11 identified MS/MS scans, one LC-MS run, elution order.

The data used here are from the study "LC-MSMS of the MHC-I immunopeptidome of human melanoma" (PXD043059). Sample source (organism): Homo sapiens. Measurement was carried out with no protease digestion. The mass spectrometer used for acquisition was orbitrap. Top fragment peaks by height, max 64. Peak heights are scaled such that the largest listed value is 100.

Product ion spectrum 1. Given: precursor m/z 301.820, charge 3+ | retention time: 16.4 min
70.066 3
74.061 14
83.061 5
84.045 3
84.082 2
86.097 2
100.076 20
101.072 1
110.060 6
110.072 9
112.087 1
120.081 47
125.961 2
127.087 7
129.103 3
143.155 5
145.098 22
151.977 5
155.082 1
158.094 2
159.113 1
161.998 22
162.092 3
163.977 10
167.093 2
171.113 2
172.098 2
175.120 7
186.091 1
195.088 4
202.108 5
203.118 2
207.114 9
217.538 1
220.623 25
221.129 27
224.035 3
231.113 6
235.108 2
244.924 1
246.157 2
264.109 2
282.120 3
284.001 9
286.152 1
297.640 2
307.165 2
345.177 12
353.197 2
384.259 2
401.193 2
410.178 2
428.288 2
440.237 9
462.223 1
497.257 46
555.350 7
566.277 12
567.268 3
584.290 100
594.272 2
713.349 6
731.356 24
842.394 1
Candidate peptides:
#1 ATFSGHGAR 99%
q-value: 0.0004; Organism: Homo sapiens; Order not shown by the fragments: A1-T2, H6-G7
Fragment annotation: 584.29 y6; 120.08 imm(F); 497.26 y5; 220.62 y4(2+); 731.36 y7; 145.10 a2; 74.06 imm(T); 566.28 y6-18; 110.07 imm(H); 440.24 y4; 207.11 int(FS-28); 175.12 y1; 713.35 y7-18; 195.09 int(GH); 282.12 int(SGH); 567.27 y6-17; 235.11 int(FS); 158.09 y1-17; 264.11 int(SGH-18); 246.16 y2; 167.09 int(GH-28); 155.08 b2-18; 112.09 imm(R-17); 286.15 y3-17

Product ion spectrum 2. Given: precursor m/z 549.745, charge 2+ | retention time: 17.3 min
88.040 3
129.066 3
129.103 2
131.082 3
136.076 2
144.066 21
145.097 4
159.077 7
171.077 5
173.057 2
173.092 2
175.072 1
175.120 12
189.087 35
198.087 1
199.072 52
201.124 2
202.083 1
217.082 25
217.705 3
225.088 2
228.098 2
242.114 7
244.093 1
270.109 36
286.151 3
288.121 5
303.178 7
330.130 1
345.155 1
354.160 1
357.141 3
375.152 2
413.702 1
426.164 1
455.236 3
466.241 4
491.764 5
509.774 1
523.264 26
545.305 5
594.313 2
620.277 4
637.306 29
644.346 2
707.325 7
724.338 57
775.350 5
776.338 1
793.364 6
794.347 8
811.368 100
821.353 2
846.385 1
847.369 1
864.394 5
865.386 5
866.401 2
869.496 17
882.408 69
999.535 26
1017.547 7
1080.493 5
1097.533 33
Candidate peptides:
#1 DTASSNGYQR 99%
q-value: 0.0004; Organism: Homo sapiens; Order not shown by the fragments: D1-T2
Fragment annotation: 811.37 y7; 882.41 y8; 724.34 y6; 199.07 b2-18; 270.11 b3-18; 189.09 a2; 637.31 y5; 523.26 y4; 217.08 b2; 175.12 y1; 794.35 y7-17; 159.08 int(AS); 303.18 y2; 793.36 y7-18; 864.39 y8-18; 865.39 y8-17; 288.12 b3; 620.28 y5-17; 145.10 int(TA-28); 466.24 y3; 88.04 a1; 286.15 y2-17; 131.08 int(AS-28); 357.14 b4-18; 375.15 b4; 136.08 imm(Y); 173.09 int(TA); 354.16 y6-17(2+); 202.08 int(SN); 175.07 int(SS)

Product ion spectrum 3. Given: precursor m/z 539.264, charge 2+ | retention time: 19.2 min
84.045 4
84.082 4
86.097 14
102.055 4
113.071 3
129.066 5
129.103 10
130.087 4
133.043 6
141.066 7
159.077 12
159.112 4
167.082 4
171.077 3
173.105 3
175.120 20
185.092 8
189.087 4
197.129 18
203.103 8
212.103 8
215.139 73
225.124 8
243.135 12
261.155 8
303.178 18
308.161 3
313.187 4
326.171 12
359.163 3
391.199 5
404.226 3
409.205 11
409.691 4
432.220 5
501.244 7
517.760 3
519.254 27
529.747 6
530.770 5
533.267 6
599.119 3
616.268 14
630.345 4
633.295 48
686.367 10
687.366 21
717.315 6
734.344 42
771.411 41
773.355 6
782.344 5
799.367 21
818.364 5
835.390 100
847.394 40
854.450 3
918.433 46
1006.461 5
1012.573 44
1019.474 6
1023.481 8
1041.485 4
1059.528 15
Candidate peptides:
#1 EITTNSEQR 99%
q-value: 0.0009; Organism: Homo sapiens; Order not shown by the fragments: E1-I2
Fragment annotation: 835.39 y7; 215.14 a2; 633.30 y5; 734.34 y6; 519.25 y4; 175.12 y1; 303.18 y2; 86.10 imm(L/I); 616.27 y5-17; 326.17 b3-18; 243.14 b2; 185.09 int(TT-18); 225.12 b2-18; 203.10 int(TT); 501.24 y4-18; 717.32 y6-17; 432.22 y3; 818.36 y7-17; 102.06 a1; 84.05 imm(E-18); 409.69 y7-17(2+); 359.16 y6-17(2+)

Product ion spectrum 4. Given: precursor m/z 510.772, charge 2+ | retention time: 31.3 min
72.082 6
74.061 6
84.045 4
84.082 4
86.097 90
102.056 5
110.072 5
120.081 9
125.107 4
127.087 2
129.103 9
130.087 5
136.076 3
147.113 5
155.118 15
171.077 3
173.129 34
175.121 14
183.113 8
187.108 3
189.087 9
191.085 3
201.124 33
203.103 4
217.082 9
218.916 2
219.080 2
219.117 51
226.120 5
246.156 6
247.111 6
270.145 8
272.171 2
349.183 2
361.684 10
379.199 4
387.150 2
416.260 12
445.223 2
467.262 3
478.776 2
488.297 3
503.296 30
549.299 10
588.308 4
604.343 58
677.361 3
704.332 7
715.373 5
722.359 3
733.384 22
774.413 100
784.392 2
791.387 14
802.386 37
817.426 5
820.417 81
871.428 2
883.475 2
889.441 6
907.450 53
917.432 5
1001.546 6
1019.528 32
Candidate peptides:
#1 LSSETSGIAR 99%
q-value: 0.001; Organism: Homo sapiens; Order not shown by the fragments: G7-I8
Fragment annotation: 86.10 imm(L/I); 820.42 y8; 604.34 y6; 907.45 y9; 173.13 a2; 201.12 b2; 503.30 y5; 733.38 y7; 175.12 y1; 416.26 y4; 189.09 int(TS); 217.08 int(SE); 270.15 b3-18; 183.11 b2-18; 74.06 imm(T); 889.44 y9-18; 246.16 y2; 102.06 imm(E); 715.37 y7-18; 84.05 imm(E-18); 171.08 int(TS-18); 445.22 y9-18(2+)

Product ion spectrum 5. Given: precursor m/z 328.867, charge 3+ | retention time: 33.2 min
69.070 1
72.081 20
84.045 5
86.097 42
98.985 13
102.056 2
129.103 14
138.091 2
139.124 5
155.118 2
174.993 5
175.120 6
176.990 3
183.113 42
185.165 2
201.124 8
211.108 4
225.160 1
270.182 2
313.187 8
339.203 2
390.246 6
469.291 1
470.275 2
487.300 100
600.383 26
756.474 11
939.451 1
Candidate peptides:
#1 EVGVIPSKR 99%
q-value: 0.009; Organism: Homo sapiens; Order not shown by the fragments: E1-V2, G3-V4, S7-K8
Fragment annotation: 487.30 y4; 86.10 imm(L/I); 600.38 y5; 72.08 imm(V); 756.47 y7; 201.12 a2; 313.19 int(PSK); 390.25 y3; 175.12 y1; 84.05 imm(E-18); 211.11 b2-18; 102.06 a1; 470.28 y4-17; 270.18 int(GVI); 469.29 y4-18

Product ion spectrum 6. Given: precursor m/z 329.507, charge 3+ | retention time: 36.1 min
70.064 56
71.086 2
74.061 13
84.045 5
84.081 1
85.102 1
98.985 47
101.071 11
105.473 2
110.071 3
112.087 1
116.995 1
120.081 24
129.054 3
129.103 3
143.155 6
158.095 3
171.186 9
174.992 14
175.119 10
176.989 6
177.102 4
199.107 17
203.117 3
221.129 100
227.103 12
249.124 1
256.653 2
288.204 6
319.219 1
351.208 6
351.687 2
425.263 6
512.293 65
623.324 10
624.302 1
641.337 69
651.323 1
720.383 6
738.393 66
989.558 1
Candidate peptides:
#1 TFPESHLR 99%
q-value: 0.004; Organism: Homo sapiens; Order not shown by the fragments: T1-F2
Fragment annotation: 221.13 a2; 641.34 y5; 738.39 y6; 512.29 y4; 70.06 imm(P); 120.08 imm(F); 199.11 int(PE-28); 74.06 a1; 227.10 int(PE); 175.12 y1; 623.32 y5-18; 425.26 y3; 288.20 y2; 720.38 y6-18; 84.05 imm(E-18); 110.07 imm(H); 158.10 y1-17; 256.65 y4(2+); 112.09 imm(R-17); 249.12 b2

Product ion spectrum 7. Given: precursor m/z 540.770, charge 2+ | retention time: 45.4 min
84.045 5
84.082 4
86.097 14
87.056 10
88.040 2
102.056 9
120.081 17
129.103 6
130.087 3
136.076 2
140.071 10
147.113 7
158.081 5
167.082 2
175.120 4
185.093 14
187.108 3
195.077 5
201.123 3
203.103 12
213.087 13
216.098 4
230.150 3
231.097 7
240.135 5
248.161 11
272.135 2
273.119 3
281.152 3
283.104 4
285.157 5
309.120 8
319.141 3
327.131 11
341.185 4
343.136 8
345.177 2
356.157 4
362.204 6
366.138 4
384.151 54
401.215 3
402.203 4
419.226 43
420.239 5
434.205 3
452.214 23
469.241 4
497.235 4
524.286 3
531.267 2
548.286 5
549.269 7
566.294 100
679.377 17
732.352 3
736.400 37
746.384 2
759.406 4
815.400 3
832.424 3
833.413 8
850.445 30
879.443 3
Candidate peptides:
#1 ETNGLFGNTK 99%
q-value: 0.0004; Organism: Homo sapiens; Order not shown by the fragments: E1-T2
Fragment annotation: 566.29 y5; 384.15 b4-18; 419.23 y4; 736.40 y7; 850.45 y8; 120.08 imm(F); 679.38 y6; 86.10 imm(L/I); 213.09 b2-18; 203.10 a2; 248.16 y2; 327.13 b3-18; 87.06 imm(N); 102.06 a1; 833.41 y8-17; 549.27 y5-17; 147.11 y1; 231.10 b2; 129.10 y1-18; 362.20 y3; 84.05 imm(E-18); 285.16 int(NGL); 548.29 y5-18; 216.10 int(TN); 402.20 y4-17; 84.08 imm(K-17); 497.24 b5-18; 273.12 int(TNG); 319.14 int(FGN); 130.09 y1-17; 230.15 y2-18; 401.22 y4-18; 345.18 y3-17

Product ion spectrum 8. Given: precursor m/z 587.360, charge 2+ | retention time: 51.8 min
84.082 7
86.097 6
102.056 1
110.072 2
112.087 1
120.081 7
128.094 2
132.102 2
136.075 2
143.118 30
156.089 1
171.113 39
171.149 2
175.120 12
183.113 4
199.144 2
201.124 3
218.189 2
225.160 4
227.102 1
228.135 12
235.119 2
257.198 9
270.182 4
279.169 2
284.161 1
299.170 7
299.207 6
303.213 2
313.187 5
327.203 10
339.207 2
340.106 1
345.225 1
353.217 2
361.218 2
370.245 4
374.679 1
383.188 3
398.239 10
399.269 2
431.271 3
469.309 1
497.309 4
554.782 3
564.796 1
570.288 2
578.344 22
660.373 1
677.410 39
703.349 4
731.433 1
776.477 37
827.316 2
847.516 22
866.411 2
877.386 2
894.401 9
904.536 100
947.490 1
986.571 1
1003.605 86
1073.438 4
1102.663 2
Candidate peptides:
#1 AVVGAVVFQKR 99%
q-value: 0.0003; Organism: Homo sapiens; Order not shown by the fragments: none
Fragment annotation: 904.54 y8; 1003.61 y9; 677.41 y5; 171.11 b2; 776.48 y6; 143.12 a2; 578.34 y4; 847.52 y7; 228.14 int(VGA); 175.12 y1; 327.20 b4; 398.24 b5; 120.08 imm(F); 84.08 imm(K-17); 299.21 a4; 270.18 b3; 497.31 b6; 370.25 a5; 431.27 y3; 339.21 y5(2+); 303.21 y2; 1102.66 y10; 171.15 int(VV-28); 199.14 int(VV); 112.09 imm(R-17); 660.37 y5-17; 986.57 y9-17

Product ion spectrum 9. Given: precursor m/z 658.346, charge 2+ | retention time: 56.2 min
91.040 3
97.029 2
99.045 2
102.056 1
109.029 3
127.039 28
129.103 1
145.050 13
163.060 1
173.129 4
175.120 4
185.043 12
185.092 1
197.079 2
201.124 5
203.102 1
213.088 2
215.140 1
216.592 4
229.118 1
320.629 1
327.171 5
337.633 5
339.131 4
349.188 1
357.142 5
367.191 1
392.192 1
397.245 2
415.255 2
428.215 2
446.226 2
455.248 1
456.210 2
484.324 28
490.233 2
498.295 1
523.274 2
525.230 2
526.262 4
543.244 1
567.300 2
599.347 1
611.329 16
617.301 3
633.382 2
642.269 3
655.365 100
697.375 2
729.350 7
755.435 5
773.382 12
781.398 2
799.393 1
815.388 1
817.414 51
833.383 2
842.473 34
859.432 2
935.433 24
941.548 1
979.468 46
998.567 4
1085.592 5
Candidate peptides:
#1 ETSGVSVGDPVLR 99%
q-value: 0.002; Organism: Homo sapiens; Order not shown by the fragments: E1-T2, V7-G8, P10-L12
Fragment annotation: 842.47 y8; 484.32 y4; 357.14 b4-18; 755.44 y7; 1085.59 y11; 175.12 y1; 998.57 y10; 213.09 b2-18; 456.21 b5-18; 941.55 y9; 543.24 b6-18; 599.35 y5; 203.10 a2; 102.06 a1

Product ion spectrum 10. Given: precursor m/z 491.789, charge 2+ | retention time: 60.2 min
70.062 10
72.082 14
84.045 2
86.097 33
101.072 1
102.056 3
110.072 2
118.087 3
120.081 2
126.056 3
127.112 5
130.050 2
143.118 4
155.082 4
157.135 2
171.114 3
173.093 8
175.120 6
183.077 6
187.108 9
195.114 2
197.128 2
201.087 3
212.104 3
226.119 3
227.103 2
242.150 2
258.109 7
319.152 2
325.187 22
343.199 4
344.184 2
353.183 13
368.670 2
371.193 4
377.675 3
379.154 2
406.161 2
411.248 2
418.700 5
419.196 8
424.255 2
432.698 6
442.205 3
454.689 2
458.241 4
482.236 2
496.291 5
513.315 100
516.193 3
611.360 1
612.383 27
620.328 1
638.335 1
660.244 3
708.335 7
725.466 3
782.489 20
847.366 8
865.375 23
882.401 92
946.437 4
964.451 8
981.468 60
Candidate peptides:
#1 EAGLVPQLR 99%
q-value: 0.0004; Organism: Homo sapiens; Order not shown by the fragments: E1-A2, P6-L8
Fragment annotation: 513.32 y4; 86.10 imm(L/I); 612.38 y5; 325.19 int(VPQ); 782.49 y7; 72.08 imm(V); 353.18 b4-18; 173.09 a2; 258.11 b3; 183.08 b2-18; 175.12 y1; 496.29 y4-17; 143.12 int(GL-28); 371.19 b4; 343.20 a4; 102.06 a1; 201.09 b2; 725.47 y6; 171.11 int(GL); 226.12 int(PQ); 84.05 imm(E-18); 242.15 int(QL); 197.13 int(VP); 101.07 imm(Q)

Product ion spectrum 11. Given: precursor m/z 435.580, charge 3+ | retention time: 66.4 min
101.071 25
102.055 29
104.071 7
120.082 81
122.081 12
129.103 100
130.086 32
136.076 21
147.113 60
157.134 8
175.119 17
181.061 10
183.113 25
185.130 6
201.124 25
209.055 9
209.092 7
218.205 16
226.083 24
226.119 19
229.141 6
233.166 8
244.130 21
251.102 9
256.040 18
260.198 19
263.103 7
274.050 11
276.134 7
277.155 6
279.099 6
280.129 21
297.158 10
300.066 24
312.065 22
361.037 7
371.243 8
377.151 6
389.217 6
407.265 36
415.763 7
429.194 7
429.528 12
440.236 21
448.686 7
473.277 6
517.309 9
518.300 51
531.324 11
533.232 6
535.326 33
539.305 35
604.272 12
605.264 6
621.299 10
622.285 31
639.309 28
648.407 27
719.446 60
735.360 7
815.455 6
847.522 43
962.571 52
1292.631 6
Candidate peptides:
#1 ENVDKALQFLK 99%
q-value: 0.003; Order not shown by the fragments: E1-N2, D4-K5
Fragment annotation: 129.10 y1-18; 120.08 imm(F); 719.45 y6; 147.11 y1; 962.57 y8; 518.30 y4-17; 407.27 y3; 535.33 y4; 130.09 y1-17; 102.06 a1; 639.31 b6-18; 648.41 y5; 101.07 imm(Q); 226.08 b2-18; 244.13 int(DK); 260.20 y2; 531.32 y9(2+); 157.13 int(AL-28); 415.76 y7-17(2+); 276.13 int(QF); 473.28 y8-17(2+); 185.13 int(AL); 389.22 int(LQF)